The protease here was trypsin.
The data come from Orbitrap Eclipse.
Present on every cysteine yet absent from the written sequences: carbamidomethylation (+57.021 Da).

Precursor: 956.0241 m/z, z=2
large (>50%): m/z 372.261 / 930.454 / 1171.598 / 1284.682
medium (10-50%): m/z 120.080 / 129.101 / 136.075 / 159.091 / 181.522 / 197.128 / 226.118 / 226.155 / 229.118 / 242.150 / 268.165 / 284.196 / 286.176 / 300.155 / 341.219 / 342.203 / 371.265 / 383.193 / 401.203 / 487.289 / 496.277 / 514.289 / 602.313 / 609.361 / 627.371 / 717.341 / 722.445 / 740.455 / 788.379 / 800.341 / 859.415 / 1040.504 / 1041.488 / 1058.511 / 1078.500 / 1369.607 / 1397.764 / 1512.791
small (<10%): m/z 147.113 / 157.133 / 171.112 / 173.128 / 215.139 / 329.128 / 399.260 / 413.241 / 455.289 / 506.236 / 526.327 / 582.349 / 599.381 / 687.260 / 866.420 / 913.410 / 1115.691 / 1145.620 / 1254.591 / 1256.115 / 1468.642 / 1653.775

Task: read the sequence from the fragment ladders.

For the precursor at m/z 956.0241 in charge state 2+, the neutral mass is 1910.034 Da.

y series from the C-terminal end, starting value H2O + H+ (19.018):
y1 147.113: +128.095 = K
y3 372.261: +225.148 = possibly K + P
y4 487.289: +115.028 = D
y5 602.313: +115.024 = D
y6 717.341: +115.028 = D
y7 788.379: +71.038 = A
y8 859.415: +71.036 = A
y9 930.454: +71.039 = A
y10 1058.511: +128.057 = Q
y11 1171.598: +113.087 = L/I
y12 1284.682: +113.084 = L/I
y13 1397.764: +113.082 = L/I
y14 1512.791: +115.027 = D
Taking the last y ion from MH+ leaves 398.25 = a stretch of undetermined residues

b ions: N-terminus first, starting mass one proton (1.007):
b2 215.139: +214.132 = possibly L/I + T
b3 286.176: +71.037 = A
b4 399.260: +113.084 = L/I
b5 514.289: +115.029 = D
b6 627.371: +113.082 = L/I
b7 740.455: +113.084 = L/I

That gives (214.132 Da)ALDLLLQAAADDD(225.148 Da)K; these steps do not settle the rest. Any L could be I.

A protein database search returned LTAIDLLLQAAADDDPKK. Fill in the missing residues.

- LT: calculated 214.132, observed 214.132
- PK: calculated 225.148, observed 225.148
The peptide's calculated mass is 1910.036 Da.

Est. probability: 99%
Ion assignments: 129.10 (y1-18), 147.11 (y1), 197.13 (b2-18), 215.14 (b2), 226.16 (int(PK)), 229.12 (int(ID)), 242.15 (int(LQ)), 268.17 (b3-18), 286.18 (b3), 300.16 (int(AID)), 342.20 (int(IDL)), 371.27 (a4), 372.26 (y3), 399.26 (b4), 401.20 (int(TAID)), 413.24 (int(AIDL)), 455.29 (int(IDLL)), 487.29 (y4), 496.28 (b5-18), 514.29 (b5), 599.38 (a6), 602.31 (y5), 609.36 (b6-18), 627.37 (b6), 717.34 (y6), 722.45 (b7-18), 740.46 (b7), 788.38 (y7), 859.42 (y8), 930.45 (y9), 1040.50 (y10-18), 1041.49 (y10-17), 1058.51 (y10), 1171.60 (y11), 1284.68 (y12), 1397.76 (y13), 1512.79 (y14)